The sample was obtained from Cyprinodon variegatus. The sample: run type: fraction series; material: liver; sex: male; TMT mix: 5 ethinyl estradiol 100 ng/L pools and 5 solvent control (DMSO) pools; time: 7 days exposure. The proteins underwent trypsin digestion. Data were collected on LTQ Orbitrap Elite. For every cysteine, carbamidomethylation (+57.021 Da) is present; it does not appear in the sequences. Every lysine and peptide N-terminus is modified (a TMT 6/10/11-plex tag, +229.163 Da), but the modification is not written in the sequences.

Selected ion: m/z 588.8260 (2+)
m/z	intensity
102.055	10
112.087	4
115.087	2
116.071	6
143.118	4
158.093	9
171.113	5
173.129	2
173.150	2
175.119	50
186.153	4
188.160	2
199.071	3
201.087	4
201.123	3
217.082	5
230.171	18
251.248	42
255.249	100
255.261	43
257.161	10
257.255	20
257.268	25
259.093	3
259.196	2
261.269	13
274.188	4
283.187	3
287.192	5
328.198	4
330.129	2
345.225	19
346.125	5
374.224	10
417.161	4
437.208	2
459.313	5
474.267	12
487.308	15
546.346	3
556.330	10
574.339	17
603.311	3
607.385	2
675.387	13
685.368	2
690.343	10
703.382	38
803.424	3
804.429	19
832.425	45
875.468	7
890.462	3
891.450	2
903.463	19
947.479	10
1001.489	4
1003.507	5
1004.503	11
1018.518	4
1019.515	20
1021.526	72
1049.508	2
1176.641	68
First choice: GSLSEEAVR
Estimated confidence: 99%
Alternatives: none in contention
PTMs: only the fixed ones
Chemical formula: C46[13C]4H86N13[15N]O18
Bonds covered: 8 of 8
Observed mass: 1175.637 Da
Order not fixed by the main ion series: none
Marked peaks:
102.055: E immonium
112.087: R-NH3 immonium
158.093: y1-NH3
175.119: y1
230.171: tag ion
257.161: y2-NH3
259.196: a1
274.188: y2
287.192: b1
328.198: y3-NH3
330.129: int(EEA)
345.225: y3
346.125: int(SEE)
374.224: b2
417.161: int(SEEA)
459.313: a3
474.267: y4
487.308: b3
546.346: a4
556.330: b4-H2O
574.339: b4
603.311: y5
675.387: a5
685.368: b5-H2O
690.343: y6
703.382: b5
803.424: y7
804.429: a6
832.425: b6
875.468: a7
890.462: y8
903.463: b7
1176.641: precursor